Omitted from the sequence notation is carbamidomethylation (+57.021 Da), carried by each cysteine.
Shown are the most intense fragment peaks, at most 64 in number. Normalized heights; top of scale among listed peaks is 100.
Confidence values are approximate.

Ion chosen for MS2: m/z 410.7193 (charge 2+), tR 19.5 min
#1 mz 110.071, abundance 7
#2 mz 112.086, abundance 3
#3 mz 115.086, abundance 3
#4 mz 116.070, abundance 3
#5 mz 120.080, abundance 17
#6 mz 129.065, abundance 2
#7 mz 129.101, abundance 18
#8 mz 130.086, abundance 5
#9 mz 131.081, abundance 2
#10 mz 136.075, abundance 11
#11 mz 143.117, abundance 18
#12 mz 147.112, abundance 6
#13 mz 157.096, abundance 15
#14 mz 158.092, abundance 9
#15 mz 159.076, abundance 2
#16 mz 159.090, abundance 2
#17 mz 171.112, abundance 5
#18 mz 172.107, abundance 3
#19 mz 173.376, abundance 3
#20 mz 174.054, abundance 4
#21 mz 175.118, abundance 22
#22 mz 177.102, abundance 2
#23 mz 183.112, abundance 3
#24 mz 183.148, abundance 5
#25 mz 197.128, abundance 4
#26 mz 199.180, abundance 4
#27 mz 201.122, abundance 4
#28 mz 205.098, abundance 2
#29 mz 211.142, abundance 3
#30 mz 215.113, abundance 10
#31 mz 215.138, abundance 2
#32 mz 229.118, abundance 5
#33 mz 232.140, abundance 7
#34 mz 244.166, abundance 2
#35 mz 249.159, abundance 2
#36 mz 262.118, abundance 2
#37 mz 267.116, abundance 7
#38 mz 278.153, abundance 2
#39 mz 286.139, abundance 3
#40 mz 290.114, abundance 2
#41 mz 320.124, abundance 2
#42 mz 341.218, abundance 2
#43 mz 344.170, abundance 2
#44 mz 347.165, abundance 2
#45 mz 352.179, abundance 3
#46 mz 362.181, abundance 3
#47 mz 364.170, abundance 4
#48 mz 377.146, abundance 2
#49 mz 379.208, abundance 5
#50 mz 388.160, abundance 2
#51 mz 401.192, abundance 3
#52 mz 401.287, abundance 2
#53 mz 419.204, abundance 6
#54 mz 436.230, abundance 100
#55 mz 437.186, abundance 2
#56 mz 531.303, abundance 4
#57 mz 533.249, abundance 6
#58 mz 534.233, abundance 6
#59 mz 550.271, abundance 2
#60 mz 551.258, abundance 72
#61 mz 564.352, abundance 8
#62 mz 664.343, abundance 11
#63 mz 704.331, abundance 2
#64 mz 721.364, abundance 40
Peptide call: VGLDNFR
Probability correct: 99%
Chemical formula: C36H57N11O11
Calculated monoisotopic mass: 819.4239 Da
Intensity explained: 71%
Measured neutral mass: 819.424 Da
Peak labels:
y1: 175.118
y3: 436.230
y4: 551.258
y5: 664.343
y6: 721.364
b2: 157.096
y1-NH3: 158.092
y3-NH3: 419.204
y4-H2O: 533.249
y4-NH3: 534.233
y6-NH3: 704.331
y6-H2O 2+: 352.179
a2: 129.101
internal GL-CO: 143.117
internal GL: 171.112
internal LD-CO: 201.122
internal LD: 229.118
internal NF: 262.118
internal GLD: 286.139
internal DNF: 377.146
R-NH3 immonium: 112.086
F immonium: 120.080

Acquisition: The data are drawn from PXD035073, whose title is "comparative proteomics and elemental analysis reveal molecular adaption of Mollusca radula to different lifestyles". The sample derives from Acyrthosiphon pisum. Cleaved with trypsin. Spectra were acquired by HCD fragmentation; the instrument was LTQ Orbitrap Velos.